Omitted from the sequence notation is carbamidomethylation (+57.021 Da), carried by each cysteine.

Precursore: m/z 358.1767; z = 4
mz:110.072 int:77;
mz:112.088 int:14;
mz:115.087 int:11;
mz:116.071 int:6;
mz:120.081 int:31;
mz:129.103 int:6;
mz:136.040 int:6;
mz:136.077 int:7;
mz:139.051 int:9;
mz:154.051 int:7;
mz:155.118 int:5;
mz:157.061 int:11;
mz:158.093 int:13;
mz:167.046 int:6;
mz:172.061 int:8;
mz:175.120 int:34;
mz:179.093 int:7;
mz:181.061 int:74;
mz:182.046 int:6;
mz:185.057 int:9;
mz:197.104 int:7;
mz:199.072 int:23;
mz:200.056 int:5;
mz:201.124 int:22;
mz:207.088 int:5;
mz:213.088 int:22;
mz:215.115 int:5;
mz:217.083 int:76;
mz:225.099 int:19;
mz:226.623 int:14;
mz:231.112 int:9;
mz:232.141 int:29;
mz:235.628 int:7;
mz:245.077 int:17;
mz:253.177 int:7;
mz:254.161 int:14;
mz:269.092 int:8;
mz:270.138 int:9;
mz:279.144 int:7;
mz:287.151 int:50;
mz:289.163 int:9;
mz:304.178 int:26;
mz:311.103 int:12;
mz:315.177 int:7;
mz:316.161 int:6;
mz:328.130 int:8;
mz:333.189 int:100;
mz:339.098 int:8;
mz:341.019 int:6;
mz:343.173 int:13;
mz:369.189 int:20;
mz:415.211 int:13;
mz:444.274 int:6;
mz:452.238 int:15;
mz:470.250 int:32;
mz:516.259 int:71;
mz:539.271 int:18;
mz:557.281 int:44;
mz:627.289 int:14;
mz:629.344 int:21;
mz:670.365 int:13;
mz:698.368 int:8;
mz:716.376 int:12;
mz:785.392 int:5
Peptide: DEFRPN(deam)LSHTGR, probability 99%
Mods: deamidation on N6; Molecular formula: C60H92N20O21; Calculated mass: 1428.6746 Da; Taxon: Homo sapiens; Residues the ladder does not order: D1-E2, F3-P5
Assignments:
  175.12 y1
  232.14 y2
  333.19 y3
  470.25 y4
  235.63 y4^2
  557.28 y5
  279.14 y5^2
  670.37 y6
  785.39 y7
  245.08 b2
  158.09 y1-NH3
  215.12 y2-NH3
  315.18 y3-H2O
  316.16 y3-NH3
  452.24 y4-H2O
  226.62 y4-H2O^2
  539.27 y5-H2O
  270.14 y5-H2O^2
  627.29 b5-H2O
  217.08 a2
  197.10 internal SH-CO
  201.12 internal LS
  207.09 internal SH-H2O
  213.09 internal PN(deam)
  225.10 internal SH
  254.16 internal RP
  304.18 internal FR
  369.19 internal RPN(deam)
  516.26 internal FRPN(deam)
  110.07 imm H
  112.09 imm R-NH3
  120.08 imm F

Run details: The biological material was derived from Homo sapiens. The protease here was trypsin. Frag. method: HCD.